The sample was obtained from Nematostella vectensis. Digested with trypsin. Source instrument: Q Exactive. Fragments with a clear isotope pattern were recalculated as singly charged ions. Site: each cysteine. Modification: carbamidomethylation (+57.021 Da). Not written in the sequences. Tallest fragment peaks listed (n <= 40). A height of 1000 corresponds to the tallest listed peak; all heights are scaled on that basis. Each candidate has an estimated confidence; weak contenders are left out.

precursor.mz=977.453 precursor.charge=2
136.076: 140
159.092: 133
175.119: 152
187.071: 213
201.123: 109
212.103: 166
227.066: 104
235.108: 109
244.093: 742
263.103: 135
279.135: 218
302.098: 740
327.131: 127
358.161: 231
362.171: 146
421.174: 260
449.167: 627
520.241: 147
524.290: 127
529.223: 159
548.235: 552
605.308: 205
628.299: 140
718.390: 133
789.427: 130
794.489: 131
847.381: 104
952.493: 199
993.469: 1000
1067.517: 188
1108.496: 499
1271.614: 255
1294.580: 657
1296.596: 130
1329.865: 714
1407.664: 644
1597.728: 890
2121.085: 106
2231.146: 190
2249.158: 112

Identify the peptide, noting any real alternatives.
1) DQIPNDGFDYAIALMDR - almost certain, 99%

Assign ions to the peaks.
136.076 is immonium Y, 175.119 is y_1, 227.066 is b_2-NH3, 244.093 is b_2, 327.131 is int PND, 605.308 is y_5, 718.390 is y_6, 789.427 is y_7, 952.493 is y_8, 1067.517 is y_9, 1271.614 is y_11, 1597.728 is y_14

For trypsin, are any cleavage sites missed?
Missed cleavages: none.

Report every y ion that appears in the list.
y1, y5, y6, y7, y8, y9, y11 and y14.

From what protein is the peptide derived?
Crk-like protein (NEMVEDRAFT_v1g233027, A7SCW1), residues 200 to 216.

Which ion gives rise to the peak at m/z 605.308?
The ion observed at m/z 605.308 is y_5. It represents the last 5 residues (ALMDR), charge 1+.